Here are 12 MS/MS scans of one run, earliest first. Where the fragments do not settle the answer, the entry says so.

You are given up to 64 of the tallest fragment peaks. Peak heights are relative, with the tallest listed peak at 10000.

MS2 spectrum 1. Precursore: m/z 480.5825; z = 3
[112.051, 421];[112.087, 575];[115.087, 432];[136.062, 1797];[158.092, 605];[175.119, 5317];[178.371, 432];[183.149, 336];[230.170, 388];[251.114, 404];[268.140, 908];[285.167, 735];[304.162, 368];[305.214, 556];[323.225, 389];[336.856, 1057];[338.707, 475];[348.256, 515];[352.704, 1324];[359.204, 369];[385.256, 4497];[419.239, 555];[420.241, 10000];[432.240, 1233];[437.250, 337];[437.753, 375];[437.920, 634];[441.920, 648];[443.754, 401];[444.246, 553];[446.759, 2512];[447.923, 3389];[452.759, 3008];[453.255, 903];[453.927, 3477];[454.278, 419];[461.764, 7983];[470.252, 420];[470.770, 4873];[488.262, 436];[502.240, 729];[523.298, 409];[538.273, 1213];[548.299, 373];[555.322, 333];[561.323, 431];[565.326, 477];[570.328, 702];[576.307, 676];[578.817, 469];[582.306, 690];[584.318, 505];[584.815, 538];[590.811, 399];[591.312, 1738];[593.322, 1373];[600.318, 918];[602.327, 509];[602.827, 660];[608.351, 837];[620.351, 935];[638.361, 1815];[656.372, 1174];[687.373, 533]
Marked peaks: 112.087 -> imm. R-NH3, 158.092 -> y1-NH3, 175.119 -> y1, 285.167 -> QR internal, 305.214 -> whole tag, 352.704 -> b3²⁺, 385.256 -> y3, 420.241 -> b1, 447.923 -> precursor-H3PO4³⁺, 454.278 -> y4-H3PO4, 461.764 -> y8-H3PO4²⁺, 502.240 -> y8-NH3²⁺, 548.299 -> b2, 638.361 -> y6-H3PO4, 687.373 -> b3-NH3
Hits:
* [TMTpro]-DQRPSS[Phospho]PIR (confidence 95%)

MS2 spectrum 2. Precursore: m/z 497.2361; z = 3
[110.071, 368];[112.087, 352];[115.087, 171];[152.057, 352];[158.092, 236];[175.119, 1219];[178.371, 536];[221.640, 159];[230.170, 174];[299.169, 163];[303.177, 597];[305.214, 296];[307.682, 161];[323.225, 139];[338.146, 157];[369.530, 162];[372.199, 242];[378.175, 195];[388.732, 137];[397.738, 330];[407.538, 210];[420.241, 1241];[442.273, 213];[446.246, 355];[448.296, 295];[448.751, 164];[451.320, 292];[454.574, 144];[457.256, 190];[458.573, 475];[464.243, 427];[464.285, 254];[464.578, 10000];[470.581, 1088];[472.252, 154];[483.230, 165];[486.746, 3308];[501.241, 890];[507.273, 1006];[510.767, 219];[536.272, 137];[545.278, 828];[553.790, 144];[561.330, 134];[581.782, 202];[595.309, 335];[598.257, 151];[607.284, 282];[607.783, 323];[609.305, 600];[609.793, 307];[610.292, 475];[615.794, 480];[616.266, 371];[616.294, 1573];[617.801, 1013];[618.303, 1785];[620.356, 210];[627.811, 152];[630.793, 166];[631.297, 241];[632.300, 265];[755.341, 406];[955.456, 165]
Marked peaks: 112.087 -> imm. R-NH3, 158.092 -> y1-NH3, 175.119 -> y1, 303.177 -> y2, 305.214 -> whole tag, 372.199 -> y3-H3PO4, 388.732 -> b4²⁺, 420.241 -> b1, 446.246 -> b5²⁺, 464.578 -> precursor-H3PO4³⁺, 472.252 -> SLRD internal, 486.746 -> y8-H3PO4²⁺, 501.241 -> y4-H3PO4, 507.273 -> b2, 510.767 -> b6²⁺, 545.278 -> b7-H3PO4²⁺, 609.305 -> b8-H3PO4²⁺, 616.266 -> y5-H3PO4, 620.356 -> b3
Hits:
* [TMTpro]-DSLRDES[Phospho]QR (confidence 99%)

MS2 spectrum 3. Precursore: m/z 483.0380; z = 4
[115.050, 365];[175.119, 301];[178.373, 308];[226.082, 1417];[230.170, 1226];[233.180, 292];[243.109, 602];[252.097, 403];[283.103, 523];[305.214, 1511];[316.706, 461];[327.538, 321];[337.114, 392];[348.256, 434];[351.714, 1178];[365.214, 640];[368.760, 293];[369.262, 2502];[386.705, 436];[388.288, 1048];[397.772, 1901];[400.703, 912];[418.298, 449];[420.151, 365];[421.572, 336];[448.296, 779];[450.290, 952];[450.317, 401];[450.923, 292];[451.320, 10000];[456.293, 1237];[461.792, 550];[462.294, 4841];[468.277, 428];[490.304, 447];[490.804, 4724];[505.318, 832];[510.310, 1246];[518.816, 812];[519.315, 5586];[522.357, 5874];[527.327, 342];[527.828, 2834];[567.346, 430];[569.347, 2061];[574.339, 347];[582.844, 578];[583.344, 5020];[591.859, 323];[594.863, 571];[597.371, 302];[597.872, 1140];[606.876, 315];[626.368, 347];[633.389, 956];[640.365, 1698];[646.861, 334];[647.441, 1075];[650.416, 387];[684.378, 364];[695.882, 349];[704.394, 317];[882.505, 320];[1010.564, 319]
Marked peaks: 115.050 -> GG internal, 243.109 -> QN internal, 305.214 -> whole tag, 369.262 -> b1²⁺, 397.772 -> b2²⁺, 451.320 -> y1, 462.294 -> b3²⁺, 490.804 -> b4²⁺, 510.310 -> b5-H2O²⁺, 519.315 -> b5²⁺, 522.357 -> y2, 574.339 -> b6-H2O²⁺, 583.344 -> b6²⁺, 633.389 -> y3-NH3, 640.365 -> b7²⁺, 650.416 -> y3, 695.882 -> b8-NH3²⁺, 704.394 -> b8²⁺
Hits:
* [TMTpro]-K[TMTpro]GEGGQNQAK[TMTpro] (confidence 99%)

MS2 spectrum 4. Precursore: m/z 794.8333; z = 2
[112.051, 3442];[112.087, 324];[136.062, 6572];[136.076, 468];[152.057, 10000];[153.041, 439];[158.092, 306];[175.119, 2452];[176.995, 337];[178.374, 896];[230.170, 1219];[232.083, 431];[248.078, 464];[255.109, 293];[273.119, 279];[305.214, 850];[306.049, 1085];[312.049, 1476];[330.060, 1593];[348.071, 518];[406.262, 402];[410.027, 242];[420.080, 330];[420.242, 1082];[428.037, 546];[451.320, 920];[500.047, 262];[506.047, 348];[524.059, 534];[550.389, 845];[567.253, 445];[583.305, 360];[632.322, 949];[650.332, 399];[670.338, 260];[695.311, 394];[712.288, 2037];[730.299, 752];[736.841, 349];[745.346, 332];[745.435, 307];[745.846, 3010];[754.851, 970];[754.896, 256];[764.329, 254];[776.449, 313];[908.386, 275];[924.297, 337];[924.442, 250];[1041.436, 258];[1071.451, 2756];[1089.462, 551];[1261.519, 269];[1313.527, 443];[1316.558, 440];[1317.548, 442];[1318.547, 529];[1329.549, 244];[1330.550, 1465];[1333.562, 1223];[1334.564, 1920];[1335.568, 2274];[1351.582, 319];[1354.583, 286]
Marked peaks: 112.087 -> imm. R-NH3, 136.076 -> imm. Y, 158.092 -> y1-NH3, 175.119 -> y1, 273.119 -> y2-NH3, 305.214 -> whole tag, 420.242 -> b1, 567.253 -> y5, 583.305 -> b2, 670.338 -> b3, 695.311 -> y6, 745.846 -> precursor-H3PO4²⁺, 764.329 -> y7-H3PO4, 908.386 -> y9-H3PO4, 924.442 -> b6-H3PO4, 1071.451 -> y10-H3PO4
Hits:
* [TMTpro]-DYSGS[Phospho]QGGYDR (confidence 98%)

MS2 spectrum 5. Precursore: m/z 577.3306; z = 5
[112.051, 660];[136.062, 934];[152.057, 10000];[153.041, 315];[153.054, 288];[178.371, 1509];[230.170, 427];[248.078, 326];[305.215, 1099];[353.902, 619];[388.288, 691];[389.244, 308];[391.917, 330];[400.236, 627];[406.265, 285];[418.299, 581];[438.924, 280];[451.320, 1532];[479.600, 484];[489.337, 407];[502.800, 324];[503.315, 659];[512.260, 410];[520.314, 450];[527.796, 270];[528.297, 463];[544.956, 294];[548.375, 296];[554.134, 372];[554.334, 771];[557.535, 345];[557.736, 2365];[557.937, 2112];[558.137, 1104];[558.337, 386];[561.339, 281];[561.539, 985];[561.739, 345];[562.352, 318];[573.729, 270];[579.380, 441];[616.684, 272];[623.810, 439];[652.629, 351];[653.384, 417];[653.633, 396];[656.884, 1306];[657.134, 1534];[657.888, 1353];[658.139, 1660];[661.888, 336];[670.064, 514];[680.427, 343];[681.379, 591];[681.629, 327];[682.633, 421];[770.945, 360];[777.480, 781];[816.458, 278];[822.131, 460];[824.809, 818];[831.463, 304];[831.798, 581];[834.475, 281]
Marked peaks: 305.215 -> whole tag, 389.244 -> y4²⁺, 451.320 -> y1, 557.736 -> precursor-H3PO4⁵⁺, 557.937 -> precursor-H3PO4⁵⁺ M+1, 558.137 -> precursor-H3PO4⁵⁺ M+2, 558.337 -> precursor-H3PO4⁵⁺ M+3, 562.352 -> y2-NH3, 573.729 -> precursor-H2O⁵⁺, 579.380 -> y2, 680.427 -> y3, 770.945 -> y8²⁺, 777.480 -> y4
Hits:
* [TMTpro]-RK[TMTpro]PS[Phospho]NASDK[TMTpro]EPTQK[TMTpro] (confidence 60%)
* [TMTpro]-RK[TMTpro]PSNAS[Phospho]DK[TMTpro]EPTQK[TMTpro] (confidence 30%)

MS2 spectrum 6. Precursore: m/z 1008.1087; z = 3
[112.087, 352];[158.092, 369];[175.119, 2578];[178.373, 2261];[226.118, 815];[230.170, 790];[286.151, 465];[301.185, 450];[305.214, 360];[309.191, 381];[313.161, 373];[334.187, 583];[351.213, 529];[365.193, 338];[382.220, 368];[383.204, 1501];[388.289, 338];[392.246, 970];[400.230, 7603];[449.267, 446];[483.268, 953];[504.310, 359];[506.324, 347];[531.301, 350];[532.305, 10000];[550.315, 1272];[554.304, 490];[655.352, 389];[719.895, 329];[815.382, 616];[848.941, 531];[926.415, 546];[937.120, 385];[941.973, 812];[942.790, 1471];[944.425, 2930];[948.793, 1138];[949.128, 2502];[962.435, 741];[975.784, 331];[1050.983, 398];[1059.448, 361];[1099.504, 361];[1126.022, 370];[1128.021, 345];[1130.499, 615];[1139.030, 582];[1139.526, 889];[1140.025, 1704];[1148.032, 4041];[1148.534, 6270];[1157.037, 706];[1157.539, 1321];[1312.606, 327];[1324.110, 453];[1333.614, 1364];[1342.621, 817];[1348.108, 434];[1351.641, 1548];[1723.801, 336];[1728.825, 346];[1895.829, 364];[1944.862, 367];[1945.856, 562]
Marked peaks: 112.087 -> imm. R-NH3, 158.092 -> y1-NH3, 175.119 -> y1, 226.118 -> PQ internal, 286.151 -> y2-NH3, 305.214 -> whole tag, 351.213 -> PPR internal, 382.220 -> y3-H2O, 383.204 -> y3-NH3, 392.246 -> b1, 400.230 -> y3, 449.267 -> b2, 483.268 -> y4-H3PO4, 532.305 -> b3-H3PO4, 554.304 -> y5-H3PO4, 655.352 -> y6-H3PO4, 815.382 -> y7-H3PO4, 848.941 -> b14-H3PO4²⁺, 941.973 -> b16-H3PO4²⁺, 944.425 -> y8-H3PO4, 1050.983 -> y19-H3PO4²⁺, 1059.448 -> y9-H3PO4, 1099.504 -> y20-H3PO4²⁺, 1130.499 -> y10-H3PO4, 1148.032 -> y21-H3PO4²⁺, 1148.534 -> y21-H3PO4²⁺ M+1, 1944.862 -> y18-H3PO4, 1945.856 -> y18-H3PO4 M+1
Hits:
* [TMTpro]-SGT[Phospho]PPRPGSVTNMQADEC[Carbamidomethyl]TAT[Phospho]PQR (confidence 90%)

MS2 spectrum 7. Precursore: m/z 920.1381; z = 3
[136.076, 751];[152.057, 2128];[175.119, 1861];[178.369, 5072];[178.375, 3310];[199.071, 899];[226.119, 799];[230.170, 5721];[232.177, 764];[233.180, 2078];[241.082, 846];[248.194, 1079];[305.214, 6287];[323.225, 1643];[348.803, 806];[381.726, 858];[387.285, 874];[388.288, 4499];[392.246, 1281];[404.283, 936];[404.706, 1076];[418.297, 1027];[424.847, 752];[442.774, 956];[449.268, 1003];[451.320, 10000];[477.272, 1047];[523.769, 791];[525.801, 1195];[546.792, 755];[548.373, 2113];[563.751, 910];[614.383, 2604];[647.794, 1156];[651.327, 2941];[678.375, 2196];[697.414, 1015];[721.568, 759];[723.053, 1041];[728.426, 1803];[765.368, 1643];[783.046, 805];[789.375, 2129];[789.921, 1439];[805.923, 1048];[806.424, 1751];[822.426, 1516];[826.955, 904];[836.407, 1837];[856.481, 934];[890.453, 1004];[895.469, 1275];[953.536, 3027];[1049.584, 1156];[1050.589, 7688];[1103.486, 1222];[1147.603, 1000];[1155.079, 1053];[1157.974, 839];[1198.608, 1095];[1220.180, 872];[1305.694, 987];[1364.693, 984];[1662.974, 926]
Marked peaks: 136.076 -> imm. Y, 305.214 -> whole tag, 449.268 -> b2, 451.320 -> y1, 477.272 -> y5²⁺, 525.801 -> y6²⁺, 614.383 -> y2, 651.327 -> b4, 678.375 -> b8²⁺, 728.426 -> y3, 765.368 -> b5, 805.923 -> b10-H3PO4²⁺, 806.424 -> b10-H3PO4²⁺ M+1, 836.407 -> b6, 856.481 -> y4, 953.536 -> y5, 1050.589 -> y6, 1305.694 -> y8-H3PO4
Hits:
* [TMTpro]-GSSDNASK[TMTpro]WS[Phospho]PPQNYK[TMTpro] (confidence 98%)

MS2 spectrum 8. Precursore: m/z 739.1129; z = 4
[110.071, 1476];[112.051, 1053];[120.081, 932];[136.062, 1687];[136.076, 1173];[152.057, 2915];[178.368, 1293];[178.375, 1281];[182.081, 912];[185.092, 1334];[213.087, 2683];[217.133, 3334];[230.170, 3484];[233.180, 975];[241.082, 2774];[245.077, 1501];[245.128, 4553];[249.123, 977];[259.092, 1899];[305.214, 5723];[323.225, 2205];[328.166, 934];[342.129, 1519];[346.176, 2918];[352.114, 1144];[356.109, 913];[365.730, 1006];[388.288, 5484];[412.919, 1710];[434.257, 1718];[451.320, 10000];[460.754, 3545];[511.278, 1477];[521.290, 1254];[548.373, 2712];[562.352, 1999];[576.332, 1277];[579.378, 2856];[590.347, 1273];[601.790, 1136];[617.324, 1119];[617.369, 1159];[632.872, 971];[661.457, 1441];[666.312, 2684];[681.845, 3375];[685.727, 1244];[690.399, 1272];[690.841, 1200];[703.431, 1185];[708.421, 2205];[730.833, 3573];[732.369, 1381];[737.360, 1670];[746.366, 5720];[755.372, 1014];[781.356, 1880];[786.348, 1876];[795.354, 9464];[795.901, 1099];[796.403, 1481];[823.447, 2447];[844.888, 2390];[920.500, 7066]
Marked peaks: 120.081 -> imm. F, 185.092 -> PD-CO internal, 213.087 -> PD internal, 217.133 -> PF-CO internal, 241.082 -> EE-H2O internal, 245.077 -> DE internal, 245.128 -> PF internal, 249.123 -> FT internal, 259.092 -> EE internal, 305.214 -> whole tag, 328.166 -> PFT-H2O internal, 342.129 -> PDE internal, 346.176 -> PFT internal, 365.730 -> b4-H3PO4²⁺, 451.320 -> y1, 460.754 -> y5²⁺, 511.278 -> y6²⁺, 562.352 -> y2-NH3, 579.378 -> y2, 601.790 -> b8²⁺, 617.324 -> b9-H3PO4²⁺, 617.369 -> b3-H3PO4, 666.312 -> b9²⁺, 681.845 -> b10-H3PO4²⁺, 708.421 -> y3, 730.833 -> b10²⁺, 746.366 -> b11-H3PO4²⁺, 786.348 -> b11-H2O²⁺, 795.354 -> b11²⁺, 795.901 -> b12-H3PO4²⁺, 796.403 -> b12-H3PO4²⁺ M+1, 823.447 -> y4, 844.888 -> b12²⁺, 920.500 -> y5
Hits:
* [TMTpro]-RSS[Phospho]ISGTEEEEVPFTPDEQK[TMTpro] (confidence 55%)
* [TMTpro]-RS[Phospho]SISGTEEEEVPFTPDEQK[TMTpro] (confidence 25%)
* [TMTpro]-RSSIS[Phospho]GTEEEEVPFTPDEQK[TMTpro] (confidence 10%)

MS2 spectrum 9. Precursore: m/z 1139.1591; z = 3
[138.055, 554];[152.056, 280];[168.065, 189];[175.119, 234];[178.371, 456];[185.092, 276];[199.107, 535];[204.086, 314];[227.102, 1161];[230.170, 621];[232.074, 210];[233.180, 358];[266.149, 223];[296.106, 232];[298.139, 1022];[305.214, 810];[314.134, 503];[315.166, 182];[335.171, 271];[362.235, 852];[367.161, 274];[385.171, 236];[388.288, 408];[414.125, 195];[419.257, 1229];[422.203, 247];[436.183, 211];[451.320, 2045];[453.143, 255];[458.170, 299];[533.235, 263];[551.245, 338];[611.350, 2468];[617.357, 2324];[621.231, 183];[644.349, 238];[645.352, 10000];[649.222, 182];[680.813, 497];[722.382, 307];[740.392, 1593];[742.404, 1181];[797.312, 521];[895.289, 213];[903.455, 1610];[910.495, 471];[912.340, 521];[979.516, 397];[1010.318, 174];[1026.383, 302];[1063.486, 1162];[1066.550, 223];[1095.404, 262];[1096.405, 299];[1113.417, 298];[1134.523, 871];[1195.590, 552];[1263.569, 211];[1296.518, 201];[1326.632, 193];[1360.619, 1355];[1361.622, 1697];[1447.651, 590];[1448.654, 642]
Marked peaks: 185.092 -> SP internal, 199.107 -> PE-CO internal, 227.102 -> PE internal, 232.074 -> AC[Carbamidomethyl] internal, 266.149 -> PPA internal, 298.139 -> PEA internal, 305.214 -> whole tag, 314.134 -> SPE internal, 315.166 -> NSL internal, 362.235 -> b1, 385.171 -> SPEA internal, 419.257 -> b2, 451.320 -> y1, 453.143 -> C[Carbamidomethyl]YE internal, 458.170 -> PEAC[Carbamidomethyl] internal, 611.350 -> y2, 617.357 -> a4, 621.231 -> PEAC[Carbamidomethyl]Y internal, 645.352 -> b4, 649.222 -> PPAS[Phospho]SE internal, 680.813 -> y8²⁺, 722.382 -> y3-H2O, 740.392 -> y3, 742.404 -> b5, 903.455 -> y4, 910.495 -> b7, 979.516 -> b8-H3PO4, 1063.486 -> y5, 1066.550 -> b9-H3PO4, 1134.523 -> y6, 1195.590 -> b10-H3PO4, 1263.569 -> y7, 1326.632 -> b11-H3PO4, 1360.619 -> y8, 1361.622 -> y8 M+1, 1447.651 -> y9, 1448.654 -> y9 M+1
Hits:
* [TMTpro]-GGPEPPAS[Phospho]SEMDDNSLSPEAC[Carbamidomethyl]YEC[Carbamidomethyl]K[TMTpro] (confidence 50%)
* [TMTpro]-GGPEPPASS[Phospho]EMDDNSLSPEAC[Carbamidomethyl]YEC[Carbamidomethyl]K[TMTpro] (confidence 45%)

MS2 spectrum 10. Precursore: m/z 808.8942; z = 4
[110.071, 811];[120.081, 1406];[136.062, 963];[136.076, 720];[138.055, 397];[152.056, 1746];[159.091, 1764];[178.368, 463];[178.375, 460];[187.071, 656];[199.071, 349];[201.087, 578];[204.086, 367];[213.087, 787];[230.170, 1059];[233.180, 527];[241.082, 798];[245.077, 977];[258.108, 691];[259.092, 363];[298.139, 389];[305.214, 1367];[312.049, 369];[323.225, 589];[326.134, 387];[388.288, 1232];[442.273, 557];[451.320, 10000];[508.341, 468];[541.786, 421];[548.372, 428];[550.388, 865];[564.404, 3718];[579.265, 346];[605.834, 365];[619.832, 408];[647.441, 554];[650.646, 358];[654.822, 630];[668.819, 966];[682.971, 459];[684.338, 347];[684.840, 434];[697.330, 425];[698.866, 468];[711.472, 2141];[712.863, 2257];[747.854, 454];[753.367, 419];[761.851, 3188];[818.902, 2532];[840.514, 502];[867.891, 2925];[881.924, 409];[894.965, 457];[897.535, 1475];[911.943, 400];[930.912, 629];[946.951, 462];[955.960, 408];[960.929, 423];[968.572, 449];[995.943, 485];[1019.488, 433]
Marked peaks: 110.071 -> imm. H, 120.081 -> imm. F, 159.091 -> imm. W, 187.071 -> GE internal, 201.087 -> AE internal, 213.087 -> PD internal, 258.108 -> GAE internal, 305.214 -> whole tag, 442.273 -> b1, 451.320 -> y1, 541.786 -> b7-H3PO4²⁺, 564.404 -> y2, 619.832 -> b9-H3PO4²⁺, 668.819 -> b9²⁺, 697.330 -> b10²⁺, 711.472 -> y3, 712.863 -> b11-H3PO4²⁺, 761.851 -> b11²⁺, 818.902 -> b13-H3PO4²⁺, 840.514 -> y4, 867.891 -> b13²⁺, 897.535 -> y5, 911.943 -> b14-H3PO4²⁺, 960.929 -> b14²⁺, 968.572 -> y6, 995.943 -> b15-NH3²⁺, 1019.488 -> b17-H3PO4²⁺
Hits:
* [TMTpro]-HSQARES[Phospho]GVGEPDWSGAEAGEFLK[TMTpro] (confidence 60%)
* [TMTpro]-HS[Phospho]QARESGVGEPDWSGAEAGEFLK[TMTpro] (confidence 35%)

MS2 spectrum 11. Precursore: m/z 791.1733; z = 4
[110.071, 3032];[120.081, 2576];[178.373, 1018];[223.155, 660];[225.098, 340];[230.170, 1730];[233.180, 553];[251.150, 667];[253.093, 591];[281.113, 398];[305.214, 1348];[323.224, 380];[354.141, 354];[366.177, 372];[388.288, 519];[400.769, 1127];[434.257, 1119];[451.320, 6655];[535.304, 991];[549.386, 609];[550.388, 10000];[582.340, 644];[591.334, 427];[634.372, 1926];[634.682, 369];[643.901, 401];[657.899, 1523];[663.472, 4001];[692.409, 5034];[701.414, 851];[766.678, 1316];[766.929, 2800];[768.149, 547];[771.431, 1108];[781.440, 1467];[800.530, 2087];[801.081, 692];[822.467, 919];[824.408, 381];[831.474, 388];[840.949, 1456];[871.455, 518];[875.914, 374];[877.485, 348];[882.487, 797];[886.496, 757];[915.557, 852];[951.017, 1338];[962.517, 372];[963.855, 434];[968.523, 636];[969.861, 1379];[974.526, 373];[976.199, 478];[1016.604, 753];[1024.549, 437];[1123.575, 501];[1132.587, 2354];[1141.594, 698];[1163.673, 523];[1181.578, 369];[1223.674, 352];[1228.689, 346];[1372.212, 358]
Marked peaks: 110.071 -> imm. H, 120.081 -> imm. F, 223.155 -> HL-CO internal, 225.098 -> DH-CO internal, 251.150 -> HL internal, 253.093 -> DH internal, 305.214 -> whole tag, 354.141 -> TDH internal, 366.177 -> DHL internal, 400.769 -> y4²⁺, 434.257 -> b1, 451.320 -> y1, 535.304 -> b2, 550.388 -> y2, 582.340 -> y7²⁺, 634.372 -> b3, 657.899 -> b6²⁺, 663.472 -> y3, 692.409 -> b7-H3PO4²⁺, 766.678 -> precursor-H3PO4⁴⁺, 766.929 -> precursor-H3PO4⁴⁺ M+1, 781.440 -> b4, 800.530 -> y4, 822.467 -> b9-H3PO4²⁺, 840.949 -> y11²⁺, 871.455 -> b9²⁺, 882.487 -> b5, 886.496 -> b10-H3PO4²⁺, 915.557 -> y5, 951.017 -> b11-H3PO4²⁺, 1016.604 -> y6, 1024.549 -> b12-H3PO4²⁺, 1132.587 -> b14-H3PO4²⁺, 1163.673 -> y7, 1181.578 -> b14²⁺
Hits:
* [TMTpro]-ETVFTK[TMTpro]S[Phospho]PYQEFTDHLVK[TMTpro] (confidence 99%)

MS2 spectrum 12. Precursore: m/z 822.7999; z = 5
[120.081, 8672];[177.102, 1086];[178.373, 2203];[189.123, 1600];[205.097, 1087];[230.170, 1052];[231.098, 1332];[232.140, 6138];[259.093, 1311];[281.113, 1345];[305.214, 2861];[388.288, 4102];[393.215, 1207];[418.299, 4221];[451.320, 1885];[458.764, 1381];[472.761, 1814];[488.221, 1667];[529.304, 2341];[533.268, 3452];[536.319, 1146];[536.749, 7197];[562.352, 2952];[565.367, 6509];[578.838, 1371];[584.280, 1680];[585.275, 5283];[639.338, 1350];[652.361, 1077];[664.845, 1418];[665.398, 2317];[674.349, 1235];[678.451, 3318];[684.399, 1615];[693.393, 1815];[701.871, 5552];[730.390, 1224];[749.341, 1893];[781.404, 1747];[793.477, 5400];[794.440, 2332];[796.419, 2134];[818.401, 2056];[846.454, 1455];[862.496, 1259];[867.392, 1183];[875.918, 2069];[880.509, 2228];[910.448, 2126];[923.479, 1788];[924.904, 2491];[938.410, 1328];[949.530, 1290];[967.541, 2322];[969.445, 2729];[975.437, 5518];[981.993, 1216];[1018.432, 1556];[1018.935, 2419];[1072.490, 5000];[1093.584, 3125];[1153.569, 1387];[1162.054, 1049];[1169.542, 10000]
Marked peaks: 120.081 -> imm. F, 231.098 -> TE internal, 232.140 -> y2, 259.093 -> EE internal, 305.214 -> whole tag, 418.299 -> b1, 488.221 -> y9²⁺, 533.268 -> y5, 536.749 -> y10²⁺, 562.352 -> K[TMTpro]E internal, 565.367 -> b2, 585.275 -> y11²⁺, 665.398 -> TMK[TMTpro] internal, 678.451 -> b3, 693.393 -> MK[TMTpro]E internal, 749.341 -> y7, 793.477 -> b4, 794.440 -> ETMK[TMTpro] internal, 862.496 -> b5-H2O, 880.509 -> b5, 949.530 -> b6-H2O, 967.541 -> b6, 975.437 -> y9, 981.993 -> y15²⁺, 1072.490 -> y10, 1093.584 -> b8-H3PO4, 1169.542 -> y11
Hits:
* [TMTpro]-LFLDSSGS[Phospho]PSSLNVTEETMK[TMTpro]EPPPETDSVDGR (confidence 80%)

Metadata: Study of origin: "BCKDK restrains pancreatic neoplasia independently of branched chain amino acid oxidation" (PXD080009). Organism(s): Mus musculus. Pancreas ground under liquid nitrogen, lysed with SDC, S-trap tryptic digestion, TMTpro 16-plex labelling, Fe-NTA phosphopeptide enrichment, nanoLC Orbitrap Fusion Lumos with FAIMS, DDA hrMS2. Experimental condition: material: pancreas tissue; extract: phosphopeptide enrichment (Fe-NTA). Proteolytic enzyme: trypsin. Spectra from Orbitrap Fusion Lumos, fragmentation method HCD.